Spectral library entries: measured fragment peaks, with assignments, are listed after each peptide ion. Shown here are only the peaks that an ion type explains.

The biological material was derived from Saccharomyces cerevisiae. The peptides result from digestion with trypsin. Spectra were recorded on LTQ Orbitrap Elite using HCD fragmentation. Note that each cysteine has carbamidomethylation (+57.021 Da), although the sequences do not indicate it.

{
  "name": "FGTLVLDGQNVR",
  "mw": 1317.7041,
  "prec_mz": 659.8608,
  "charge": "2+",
  "peaks": [[120.081,5,"F immonium"],[175.119,3,"y1"],[187.145,3,"int(TL-CO)"],[205.097,8,"b2"],[213.160,3,"int(LV)"],[215.140,4,"int(TL)"],[254.151,5,"int(GTL-H2O)"],[272.162,2,"int(GTL)"],[278.153,3,"a3"],[288.135,12,"b3-H2O"],[306.145,31,"b3"],[314.209,3,"int(TLV)"],[371.231,4,"int(GTLV)"],[388.235,3,"y3"],[391.235,10,"a4"],[401.219,13,"y7(2+)"],[419.229,17,"b4"],[490.301,9,"a5"],[500.287,11,"b5-H2O"],[516.292,2,"y4"],[518.298,11,"b5"],[548.806,4,"y10-H2O(2+)"],[573.312,23,"y5"],[613.375,4,"b6-H2O"],[650.853,7,"parent-H2O(2+)"],[688.339,46,"y6"],[783.420,2,"y7-H2O"],[801.422,100,"y7"],[900.490,59,"y8"],[1013.578,13,"y9"]]
}
Posterior probability: 99%

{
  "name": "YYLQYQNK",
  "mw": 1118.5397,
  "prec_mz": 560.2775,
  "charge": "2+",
  "peaks": [[136.076,64,"Y immonium"],[261.159,10,"y2"],[299.139,91,"a2"],[327.135,44,"b2"],[372.187,7,"y3-NH3"],[389.218,5,"y3"],[551.267,9,"parent-H2O(2+)"],[552.281,35,"y4"],[663.321,11,"y5-NH3"],[680.333,45,"y5"],[776.399,9,"y6-NH3"],[793.420,100,"y6"],[956.483,25,"y7"]]
}
Posterior probability: 99%

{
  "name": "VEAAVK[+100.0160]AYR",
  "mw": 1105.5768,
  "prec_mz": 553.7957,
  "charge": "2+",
  "peaks": [[201.124,58,"a2"],[229.118,73,"b2"],[300.155,14,"b3"],[439.743,16,"y7(2+)"],[637.339,29,"y4"],[736.404,45,"y5"],[807.448,28,"y6"],[878.473,100,"y7"],[1007.532,24,"y8"]]
}
Posterior probability: 90%

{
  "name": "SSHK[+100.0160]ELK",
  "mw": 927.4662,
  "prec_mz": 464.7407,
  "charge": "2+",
  "peaks": [[129.102,20,"y1-H2O"],[130.086,15,"y1-NH3"],[147.076,11,"a2"],[147.113,22,"y1"],[175.071,12,"b2"],[260.197,38,"y2"],[294.120,7,"b3-H2O"],[312.130,11,"b3"],[377.709,100,"y5(2+)"],[389.237,10,"y3"],[412.217,9,"y6-H2O(2+)"],[421.225,30,"y6(2+)"],[455.735,55,"parent-H2O(2+)"],[617.352,36,"y4"],[669.284,43,"b5"],[754.413,32,"y5"],[782.375,26,"b6"]]
}
Posterior probability: 90%